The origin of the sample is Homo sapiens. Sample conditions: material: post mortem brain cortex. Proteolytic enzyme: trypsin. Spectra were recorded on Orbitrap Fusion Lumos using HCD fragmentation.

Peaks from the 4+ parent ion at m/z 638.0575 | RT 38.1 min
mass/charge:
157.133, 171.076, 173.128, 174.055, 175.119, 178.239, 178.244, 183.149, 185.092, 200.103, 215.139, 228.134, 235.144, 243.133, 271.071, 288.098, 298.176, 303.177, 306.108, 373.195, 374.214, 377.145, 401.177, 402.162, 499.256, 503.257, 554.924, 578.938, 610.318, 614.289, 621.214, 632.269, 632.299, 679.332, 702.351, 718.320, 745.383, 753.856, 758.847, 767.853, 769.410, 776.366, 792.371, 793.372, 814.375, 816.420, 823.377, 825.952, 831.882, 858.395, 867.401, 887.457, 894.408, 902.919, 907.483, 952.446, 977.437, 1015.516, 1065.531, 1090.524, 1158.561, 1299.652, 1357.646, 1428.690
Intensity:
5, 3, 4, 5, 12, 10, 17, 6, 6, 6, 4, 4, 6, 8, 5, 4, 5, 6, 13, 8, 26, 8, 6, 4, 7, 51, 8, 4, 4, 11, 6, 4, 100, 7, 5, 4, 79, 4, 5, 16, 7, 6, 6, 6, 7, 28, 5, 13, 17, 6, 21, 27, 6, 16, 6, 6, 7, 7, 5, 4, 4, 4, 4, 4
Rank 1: SW[Dioxidation]AEDEKQKAETVQAALEEAQR
ID confidence: 90%
PTMs: dioxidation on W2
Calculated monoisotopic mass: 2548.2041 Da
Precursor error: -1.3 ppm
Bonds covered: 13 of 21
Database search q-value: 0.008
Species: Homo sapiens
Peak labels: 632.299: y5+, 745.383: y6+, 503.257: y4+, 816.420: y7+, 887.457: y8+, 374.214: y3+, 867.401: b15++, 831.882: b14++, 767.853: b13++, 902.919: b16++, 306.108: b2+, 175.119: y1+, 614.289: y5-H2O+, 377.145: b3+, 243.133: int(LE), 554.924: b14+++, 373.195: y6++, 499.256: y9-H2O++, 1015.516: y9+, 303.177: y2+, 894.408: b16-NH3++, 621.214: b5+, 858.395: b15-H2O++, 200.103: int(QA), 792.371: b21+++, 758.847: b13-H2O++, 823.377: b14-NH3++, 718.320: b12++, 228.134: int(VQ), 288.098: b2-H2O+, 215.139: int(LE-CO)